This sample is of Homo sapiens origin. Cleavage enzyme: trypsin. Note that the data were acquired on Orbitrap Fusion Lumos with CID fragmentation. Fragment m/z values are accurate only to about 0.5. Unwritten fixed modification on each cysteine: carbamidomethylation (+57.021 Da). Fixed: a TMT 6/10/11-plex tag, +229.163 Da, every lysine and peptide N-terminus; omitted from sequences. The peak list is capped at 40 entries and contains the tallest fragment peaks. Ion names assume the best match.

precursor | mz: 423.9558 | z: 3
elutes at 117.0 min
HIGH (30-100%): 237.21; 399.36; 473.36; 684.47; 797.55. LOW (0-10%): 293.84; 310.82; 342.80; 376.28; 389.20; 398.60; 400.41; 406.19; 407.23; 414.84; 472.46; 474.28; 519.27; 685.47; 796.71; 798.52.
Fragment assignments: 376.28 [y1], 473.36 [y2], 237.21 [y2(2+)], 293.84 [y3(2+)], 684.47 [b4], 342.80 [b4(2+)], 797.55 [b5], 399.36 [b5(2+)], 474.28 [y2 isotope], 685.47 [b4 isotope], 798.52 [b5 isotope]
Sequence: IIDLLPK [0.80] / LLDLLPK [0.20]
The sequence fits with Ile and with Leu.